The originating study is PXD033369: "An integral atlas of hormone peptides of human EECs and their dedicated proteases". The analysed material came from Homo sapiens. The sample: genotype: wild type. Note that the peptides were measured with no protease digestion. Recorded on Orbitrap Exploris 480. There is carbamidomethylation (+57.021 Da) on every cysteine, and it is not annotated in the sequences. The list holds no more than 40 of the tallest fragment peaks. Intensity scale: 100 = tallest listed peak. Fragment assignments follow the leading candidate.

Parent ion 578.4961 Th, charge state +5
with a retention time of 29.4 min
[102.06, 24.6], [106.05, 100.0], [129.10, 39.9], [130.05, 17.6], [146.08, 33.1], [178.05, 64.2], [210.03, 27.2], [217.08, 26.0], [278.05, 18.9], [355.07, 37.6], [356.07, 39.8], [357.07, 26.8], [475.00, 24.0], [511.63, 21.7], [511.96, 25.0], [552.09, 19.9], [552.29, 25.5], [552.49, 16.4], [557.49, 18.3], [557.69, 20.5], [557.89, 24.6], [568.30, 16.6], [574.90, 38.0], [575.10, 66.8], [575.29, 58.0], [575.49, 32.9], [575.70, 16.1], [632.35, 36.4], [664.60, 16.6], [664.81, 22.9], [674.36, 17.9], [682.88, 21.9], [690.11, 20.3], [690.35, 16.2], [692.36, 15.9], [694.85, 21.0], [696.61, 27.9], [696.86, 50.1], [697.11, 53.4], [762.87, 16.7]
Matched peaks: y1 +S at 106.05; y13++ at 762.87; b9++ at 568.30; b10++ +K at 632.35; b11++ +T at 682.88; y2-H2O at 217.08; b11-NH3++ at 674.36; precursor-H2O^5 at 574.90; precursor-NH3^5 at 575.10; imm. E at 102.06; precursor-NH3^5 isotope at 575.29; precursor-NH3^5 2nd isotope at 575.49
Top candidate: LNRLCVLHEKTPVSEKVTKCCTES
Estimated probability: 60%
Lower-ranked matches: none of these (40%)